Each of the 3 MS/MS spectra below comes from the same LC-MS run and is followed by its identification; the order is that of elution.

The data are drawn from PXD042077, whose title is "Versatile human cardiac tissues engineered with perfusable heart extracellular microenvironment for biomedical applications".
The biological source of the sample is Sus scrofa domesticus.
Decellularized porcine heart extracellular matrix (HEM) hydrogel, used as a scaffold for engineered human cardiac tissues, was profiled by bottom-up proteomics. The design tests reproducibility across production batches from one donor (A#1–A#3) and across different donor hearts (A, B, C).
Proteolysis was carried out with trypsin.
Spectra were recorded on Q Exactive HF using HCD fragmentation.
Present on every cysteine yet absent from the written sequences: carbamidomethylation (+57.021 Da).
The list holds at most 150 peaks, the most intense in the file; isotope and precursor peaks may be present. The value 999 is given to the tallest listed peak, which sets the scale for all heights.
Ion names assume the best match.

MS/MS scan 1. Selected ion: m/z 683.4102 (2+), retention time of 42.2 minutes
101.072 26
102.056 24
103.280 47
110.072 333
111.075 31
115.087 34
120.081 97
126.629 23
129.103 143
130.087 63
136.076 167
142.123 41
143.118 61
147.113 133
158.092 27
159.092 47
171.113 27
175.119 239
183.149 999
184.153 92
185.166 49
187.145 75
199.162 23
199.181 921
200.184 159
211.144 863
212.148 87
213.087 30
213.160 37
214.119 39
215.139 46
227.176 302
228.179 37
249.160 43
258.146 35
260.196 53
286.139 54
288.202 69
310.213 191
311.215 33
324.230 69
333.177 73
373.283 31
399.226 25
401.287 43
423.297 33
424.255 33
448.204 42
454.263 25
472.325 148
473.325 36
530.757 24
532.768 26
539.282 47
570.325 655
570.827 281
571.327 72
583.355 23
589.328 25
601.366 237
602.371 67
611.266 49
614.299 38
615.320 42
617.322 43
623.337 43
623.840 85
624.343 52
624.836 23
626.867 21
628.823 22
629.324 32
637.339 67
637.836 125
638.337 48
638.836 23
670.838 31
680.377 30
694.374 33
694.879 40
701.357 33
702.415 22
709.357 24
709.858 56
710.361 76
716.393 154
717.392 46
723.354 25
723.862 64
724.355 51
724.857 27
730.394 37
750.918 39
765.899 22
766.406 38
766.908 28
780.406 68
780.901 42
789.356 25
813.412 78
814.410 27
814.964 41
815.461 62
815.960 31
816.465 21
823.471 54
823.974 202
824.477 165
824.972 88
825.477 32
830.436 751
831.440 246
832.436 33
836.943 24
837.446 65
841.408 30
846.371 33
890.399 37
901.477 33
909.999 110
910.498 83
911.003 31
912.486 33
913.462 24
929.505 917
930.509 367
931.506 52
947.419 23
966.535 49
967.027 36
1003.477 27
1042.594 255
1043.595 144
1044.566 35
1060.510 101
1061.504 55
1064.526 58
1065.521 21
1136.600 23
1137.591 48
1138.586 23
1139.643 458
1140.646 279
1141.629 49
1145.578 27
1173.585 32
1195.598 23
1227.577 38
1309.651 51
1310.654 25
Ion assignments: 183.149 int. LP-CO; 199.181 a2; 929.505 y8; 211.144 int. LP; 830.436 y7; 570.325 y10^2; 1139.643 y10; 930.509 y8 13C; 227.176 b2; 570.827 y10^2 13C; 1140.646 y10 13C; 1042.594 y9; 831.440 y7 13C; 175.119 y1; 601.366 y5; 310.213 int. PLV; 200.184 a2 13C; 716.393 y6; 472.325 y4; 1043.595 y9 13C; 184.153 int. LP-CO 13C; 212.148 int. LP 13C; 813.412 y7-NH3; 571.327 y10^2 13C2; 288.202 y2; 324.230 b3; 602.371 y5 13C; 931.506 y8 13C2; 185.166 int. LV-CO; 539.282 int. PLVND; 717.392 y6 13C; 401.287 y3; 214.119 int. VN; 213.160 int. LV; 228.179 b2 13C; 473.325 y4 13C; 832.436 y7 13C2; 311.215 int. PLV 13C; 424.255 int. PLVN; 423.297 int. LPLV; 912.486 y8-NH3; 158.092 y1-NH3; 814.410 y7-NH3 13C; 102.056 immonium E; 583.355 y5-H2O; 626.867 y11^2
Candidates:
* LLPLVNDEALIR [0.99]
Mass error: +2.3 ppm
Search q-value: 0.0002

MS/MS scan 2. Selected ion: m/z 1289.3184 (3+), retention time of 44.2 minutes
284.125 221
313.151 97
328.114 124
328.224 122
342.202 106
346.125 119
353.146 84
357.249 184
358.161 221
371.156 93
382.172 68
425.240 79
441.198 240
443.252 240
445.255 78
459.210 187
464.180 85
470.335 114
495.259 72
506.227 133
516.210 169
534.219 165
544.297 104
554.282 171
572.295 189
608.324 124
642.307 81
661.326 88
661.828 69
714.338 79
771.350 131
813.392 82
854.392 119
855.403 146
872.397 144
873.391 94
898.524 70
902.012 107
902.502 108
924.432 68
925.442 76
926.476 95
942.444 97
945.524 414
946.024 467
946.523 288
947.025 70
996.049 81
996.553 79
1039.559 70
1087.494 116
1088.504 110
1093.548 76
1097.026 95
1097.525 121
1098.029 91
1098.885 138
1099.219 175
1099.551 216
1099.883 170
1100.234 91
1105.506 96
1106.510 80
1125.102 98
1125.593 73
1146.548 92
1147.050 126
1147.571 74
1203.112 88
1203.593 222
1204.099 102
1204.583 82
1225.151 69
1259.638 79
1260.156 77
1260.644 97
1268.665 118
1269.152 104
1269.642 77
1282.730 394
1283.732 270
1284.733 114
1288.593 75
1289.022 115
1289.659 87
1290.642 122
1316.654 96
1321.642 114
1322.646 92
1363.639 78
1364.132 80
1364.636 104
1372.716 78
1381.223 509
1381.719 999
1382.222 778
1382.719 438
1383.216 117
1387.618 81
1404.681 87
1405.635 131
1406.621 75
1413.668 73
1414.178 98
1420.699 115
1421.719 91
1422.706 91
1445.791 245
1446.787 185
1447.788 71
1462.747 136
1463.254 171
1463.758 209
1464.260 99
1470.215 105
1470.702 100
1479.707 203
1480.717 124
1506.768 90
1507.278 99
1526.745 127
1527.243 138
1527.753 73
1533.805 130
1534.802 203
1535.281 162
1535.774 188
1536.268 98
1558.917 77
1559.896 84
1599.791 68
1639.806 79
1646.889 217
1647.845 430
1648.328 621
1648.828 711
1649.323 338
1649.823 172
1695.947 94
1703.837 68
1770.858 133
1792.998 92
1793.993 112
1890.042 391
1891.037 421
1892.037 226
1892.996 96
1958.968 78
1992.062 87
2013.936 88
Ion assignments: 1381.719 y25^2 13C; 1382.222 y25^2 13C2; 1381.223 y25^2; 946.024 y17^2 13C; 1382.719 y25^2 13C3; 1891.037 y17 13C; 945.524 y17^2; 1282.730 y12; 1890.042 y17; 946.523 y17^2 13C2; 1283.732 y12 13C; 1445.791 y13; 443.252 b4; 1892.037 y17 13C2; 284.125 int. PEG; 358.161 int. LDE; 1463.758 y26^2 13C2; 572.295 b5; 459.210 int. SIEE; 1446.787 y13 13C; 357.249 y3; 554.282 b5-H2O; 1463.254 y26^2 13C; 534.219 int. PEGSY; 1462.747 y26^2; 608.324 int. PPHLY; 328.224 b3; 1268.665 y23^2; 1087.494 b10-H2O; 1284.733 y12 13C2; 470.335 y4; 1793.993 y16 13C; 1088.504 b10-H2O 13C; 342.202 int. LLD; 544.297 a5; 1464.260 y26^2 13C3; 1125.102 y20^2; 942.444 b9; 313.151 int. PQS; 1105.506 b10; 1695.947 y15; 371.156 int. PEGS; 1792.998 y16; 996.049 y18^2; 642.307 int. PQSSIE; 1106.510 b10 13C; 996.553 y18^2 13C; 425.240 b4-H2O; 445.255 int. PPHL; 1372.716 y25-NH3^2; 1260.156 y23-NH3^2; 925.442 b9-H2O 13C; 1447.788 y13 13C2; 947.025 y17^2 13C3; 898.524 y8; 1225.151 y22^2; 924.432 b9-H2O; 1703.837 y31-NH3^2
Candidates:
* TLLDEPEGSYPQSSIEETPPHLYPTSVAEEVLLPK [0.99]
Mass error: +3.5 ppm
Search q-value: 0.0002

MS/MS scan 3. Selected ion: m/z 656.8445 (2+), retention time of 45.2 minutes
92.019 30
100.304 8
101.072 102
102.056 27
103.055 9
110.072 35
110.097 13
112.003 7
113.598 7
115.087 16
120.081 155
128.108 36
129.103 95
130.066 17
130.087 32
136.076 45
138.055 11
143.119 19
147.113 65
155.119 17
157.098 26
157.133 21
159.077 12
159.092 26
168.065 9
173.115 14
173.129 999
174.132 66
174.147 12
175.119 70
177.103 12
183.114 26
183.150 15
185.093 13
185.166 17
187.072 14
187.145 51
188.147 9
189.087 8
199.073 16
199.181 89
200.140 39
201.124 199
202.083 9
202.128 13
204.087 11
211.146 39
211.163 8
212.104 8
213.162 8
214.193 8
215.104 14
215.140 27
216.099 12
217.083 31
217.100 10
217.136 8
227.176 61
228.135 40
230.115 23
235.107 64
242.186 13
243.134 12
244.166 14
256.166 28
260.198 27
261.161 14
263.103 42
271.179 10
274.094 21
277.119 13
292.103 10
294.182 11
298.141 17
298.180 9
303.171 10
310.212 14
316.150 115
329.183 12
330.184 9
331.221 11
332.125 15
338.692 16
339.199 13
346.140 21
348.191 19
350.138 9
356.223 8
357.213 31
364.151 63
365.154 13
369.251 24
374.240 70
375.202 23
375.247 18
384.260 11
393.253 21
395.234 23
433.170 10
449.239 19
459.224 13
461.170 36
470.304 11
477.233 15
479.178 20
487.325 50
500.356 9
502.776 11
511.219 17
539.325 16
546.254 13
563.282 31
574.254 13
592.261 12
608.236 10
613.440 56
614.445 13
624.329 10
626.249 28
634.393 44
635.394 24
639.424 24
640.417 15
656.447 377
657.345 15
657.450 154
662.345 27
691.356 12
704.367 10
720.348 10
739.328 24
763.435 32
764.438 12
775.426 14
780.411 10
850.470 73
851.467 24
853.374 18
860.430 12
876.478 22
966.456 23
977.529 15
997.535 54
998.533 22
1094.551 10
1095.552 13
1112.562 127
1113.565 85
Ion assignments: 173.129 a2; 201.124 b2; 120.081 immonium F; 1112.562 y9; 316.150 b3; 129.103 y1-H2O; 1113.565 y9 13C; 850.470 y7; 374.240 y3; 174.132 a2 13C; 147.113 y1; 235.107 int. FS; 364.151 int. FSE; 997.535 y8; 487.325 y4; 634.393 y5; 263.103 int. DF; 228.135 int. LN; 200.140 int. LN-CO; 763.435 y6; 130.087 y1-NH3; 217.083 int. SE; 357.213 y3-NH3; 260.198 y2; 102.056 immonium E; 183.114 b2-H2O; 635.394 y5 13C; 851.467 y7 13C; 375.202 int. FLN; 998.533 y8 13C; 346.140 int. FSE-H2O; 479.178 int. DFSE; 375.247 y3 13C; 511.219 int. FSEF; 298.141 b3-H2O; 199.073 int. SE-H2O; 477.233 int. SEFL; 215.104 int. VD; 261.161 int. FL; 202.128 b2 13C; 277.119 int. EF; 1095.552 y9-H2O 13C; 365.154 int. FSE 13C; 242.186 y2-H2O; 764.438 y6 13C; 1094.551 y9-H2O; 189.087 int. SE-CO
Candidates:
* TVDFSEFLNIK [0.99]
Mass error: +2.6 ppm
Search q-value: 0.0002